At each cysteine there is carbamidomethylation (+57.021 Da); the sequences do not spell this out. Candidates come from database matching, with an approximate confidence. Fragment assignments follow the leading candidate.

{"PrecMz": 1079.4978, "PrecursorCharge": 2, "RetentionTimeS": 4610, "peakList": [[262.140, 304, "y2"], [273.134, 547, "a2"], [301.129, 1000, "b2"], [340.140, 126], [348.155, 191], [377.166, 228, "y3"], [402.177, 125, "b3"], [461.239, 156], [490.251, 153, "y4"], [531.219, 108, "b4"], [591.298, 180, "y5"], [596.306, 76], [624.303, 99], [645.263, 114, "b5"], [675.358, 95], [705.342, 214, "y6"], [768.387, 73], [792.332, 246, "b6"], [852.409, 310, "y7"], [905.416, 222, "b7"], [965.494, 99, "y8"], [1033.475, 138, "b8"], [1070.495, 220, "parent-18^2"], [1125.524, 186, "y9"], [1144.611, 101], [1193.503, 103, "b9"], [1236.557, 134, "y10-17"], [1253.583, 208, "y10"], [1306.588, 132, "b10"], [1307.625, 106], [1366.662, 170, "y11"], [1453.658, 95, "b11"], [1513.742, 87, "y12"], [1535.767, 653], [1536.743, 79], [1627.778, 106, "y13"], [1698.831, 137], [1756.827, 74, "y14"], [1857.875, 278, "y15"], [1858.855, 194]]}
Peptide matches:
1. HYTENFIQCIFNTLDDK - 99%
Molecular formula: C96H140N24O31S
Explained intensity: 73%
Bond coverage: 14 of 16
Protein: phosphoglucomutase (alpha-D-glucose-1,6-bisphosphate-dependent) (PSYICH_LOCUS15297, A0A9P0GIZ6)
Organism: Psylliodes chrysocephalus
Measured neutral mass: 2156.981 Da
Residues the ladder does not order: H1-Y2, D16-K17

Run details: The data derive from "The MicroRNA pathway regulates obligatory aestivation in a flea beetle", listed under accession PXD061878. The material is from Psylliodes chrysocephalus. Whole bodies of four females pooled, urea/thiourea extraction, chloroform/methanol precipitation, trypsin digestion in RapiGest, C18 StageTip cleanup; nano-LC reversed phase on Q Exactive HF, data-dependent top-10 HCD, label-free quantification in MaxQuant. The sample: material: whole body, adult females (pool of 4). For digestion, trypsin was used. Fragmentation method: HCD.